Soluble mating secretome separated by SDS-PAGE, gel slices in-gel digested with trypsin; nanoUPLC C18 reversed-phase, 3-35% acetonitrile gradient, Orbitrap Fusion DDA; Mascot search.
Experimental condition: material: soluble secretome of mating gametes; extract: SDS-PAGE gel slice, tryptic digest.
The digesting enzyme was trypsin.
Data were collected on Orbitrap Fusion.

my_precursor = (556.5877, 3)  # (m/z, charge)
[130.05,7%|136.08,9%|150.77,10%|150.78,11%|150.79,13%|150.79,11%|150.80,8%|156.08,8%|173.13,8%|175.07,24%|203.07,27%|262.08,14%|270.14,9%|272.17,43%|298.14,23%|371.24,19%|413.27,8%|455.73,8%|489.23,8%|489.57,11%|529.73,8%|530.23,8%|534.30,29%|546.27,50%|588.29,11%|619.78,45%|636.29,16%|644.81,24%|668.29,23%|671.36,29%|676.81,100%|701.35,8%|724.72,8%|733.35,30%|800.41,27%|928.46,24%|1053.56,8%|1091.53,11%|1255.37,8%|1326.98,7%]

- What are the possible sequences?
  DSLNM(+15.99)YQEHYVPR
Confidence: secure, 99%

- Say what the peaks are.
  y2+ +PR 272.17, y3+ +V 371.24, y4+ +Y 534.30, y5+ +H 671.36, y6+ +E 800.41, y7+ +Q 928.46, y8+ +Y 1091.53, y8++ 546.27, y9++ +M(+15.99) 619.78, y10++ +N 676.81, y11++ +L 733.35, y11+++ 489.23, b2+ +DS 203.07, y7-H2O++ 455.73, y10-CH4SO++ 644.81, y10-NH3++ 668.29, y11-CH4SO++ 701.35, b3-H2O+ 298.14, a2+ 175.07, internal NM(+15.99) 262.08, imm. Y 136.08, y11+++ isotope 489.57